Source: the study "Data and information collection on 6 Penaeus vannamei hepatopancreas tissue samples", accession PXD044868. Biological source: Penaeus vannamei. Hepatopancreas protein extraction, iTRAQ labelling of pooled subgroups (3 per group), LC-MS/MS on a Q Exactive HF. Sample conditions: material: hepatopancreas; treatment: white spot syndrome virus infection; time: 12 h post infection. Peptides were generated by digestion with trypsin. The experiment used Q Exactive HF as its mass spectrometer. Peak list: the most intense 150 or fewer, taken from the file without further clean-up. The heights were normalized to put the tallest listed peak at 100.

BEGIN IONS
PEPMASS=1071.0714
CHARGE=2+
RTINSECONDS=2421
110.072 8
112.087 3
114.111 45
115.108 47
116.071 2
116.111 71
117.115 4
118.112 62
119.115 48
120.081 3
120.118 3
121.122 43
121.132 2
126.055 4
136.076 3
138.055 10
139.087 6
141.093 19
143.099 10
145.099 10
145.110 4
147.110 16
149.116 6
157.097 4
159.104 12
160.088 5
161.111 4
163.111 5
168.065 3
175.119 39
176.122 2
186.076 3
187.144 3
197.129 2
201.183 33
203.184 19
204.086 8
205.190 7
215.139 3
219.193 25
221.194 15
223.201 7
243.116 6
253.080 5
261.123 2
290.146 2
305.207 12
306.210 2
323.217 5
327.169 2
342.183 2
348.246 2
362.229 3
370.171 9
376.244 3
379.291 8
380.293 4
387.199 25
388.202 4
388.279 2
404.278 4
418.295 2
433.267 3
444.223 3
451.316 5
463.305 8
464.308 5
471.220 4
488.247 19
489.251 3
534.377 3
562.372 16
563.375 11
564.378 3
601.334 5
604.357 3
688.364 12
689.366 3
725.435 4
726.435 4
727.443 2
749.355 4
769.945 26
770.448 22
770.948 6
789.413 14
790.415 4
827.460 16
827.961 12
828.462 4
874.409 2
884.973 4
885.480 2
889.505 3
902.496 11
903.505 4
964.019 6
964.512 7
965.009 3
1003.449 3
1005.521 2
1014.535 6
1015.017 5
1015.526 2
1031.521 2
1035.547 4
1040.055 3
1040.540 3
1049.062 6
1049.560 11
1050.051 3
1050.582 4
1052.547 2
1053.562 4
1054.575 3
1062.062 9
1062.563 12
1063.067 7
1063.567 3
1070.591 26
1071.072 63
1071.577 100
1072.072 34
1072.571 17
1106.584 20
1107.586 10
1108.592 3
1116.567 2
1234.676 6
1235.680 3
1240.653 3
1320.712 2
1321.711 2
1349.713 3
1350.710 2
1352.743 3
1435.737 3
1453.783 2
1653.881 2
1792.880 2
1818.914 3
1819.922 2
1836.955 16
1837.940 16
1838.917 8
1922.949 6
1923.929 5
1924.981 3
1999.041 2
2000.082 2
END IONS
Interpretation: ITGTDDK(itraq8)GFLTSITPDR 99%
Modifications: an iTRAQ 8-plex tag on K7; Theoretical neutral mass: 2140.1319 Da; Explained intensity: 61%; Cleavages seen: 14 of 16; Neutral mass: 2140.128 Da; Stretches of unproven order: G3-T4
Labelled peaks: 112.087 is immonium R-NH3 | 114.111 is reporter | 115.108 is reporter | 116.111 is reporter | 117.115 is reporter | 118.112 is reporter | 119.115 is reporter | 120.118 is reporter | 121.122 is reporter | 175.119 is y(1) | 176.122 is y(1) 13C | 187.144 is a(2) | 197.129 is b(2)-H2O | 215.139 is b(2) | 290.146 is y(2) | 370.171 is y(3)-NH3 | 387.199 is y(3) | 388.202 is y(3) 13C | 471.220 is y(4)-NH3 | 488.247 is y(4) | 489.251 is y(4) 13C | 601.334 is y(5) | 688.364 is y(6) | 689.366 is y(6) 13C | 769.945 is y(11)(2+) | 770.448 is y(11)(2+) 13C | 770.948 is y(11)(2+) 13C2 | 789.413 is y(7) | 790.415 is y(7) 13C | 827.460 is b(13)(2+) | 827.961 is b(13)(2+) 13C | 828.462 is b(13)(2+) 13C2 | 884.973 is y(13)(2+) | 885.480 is y(13)(2+) 13C | 902.496 is y(8) | 903.505 is y(8) 13C | 964.019 is y(15)(2+) | 1005.521 is y(16)-H2O(2+) | 1014.535 is y(16)(2+) | 1049.560 is y(9) | 1062.062 is prec-H2O(2+) | 1062.563 is prec-H2O(2+) 13C | 1063.067 is prec-H2O(2+) 13C2 | 1063.567 is prec-H2O(2+) 13C3 | 1071.072 is prec(2+) | 1071.577 is prec(2+) 13C | 1072.072 is prec(2+) 13C2 | 1072.571 is prec(2+) 13C3 | 1106.584 is y(10) | 1107.586 is y(10) 13C | 1108.592 is y(10) 13C2 | 1352.743 is b(10) | 1453.783 is b(11) | 1653.881 is b(13)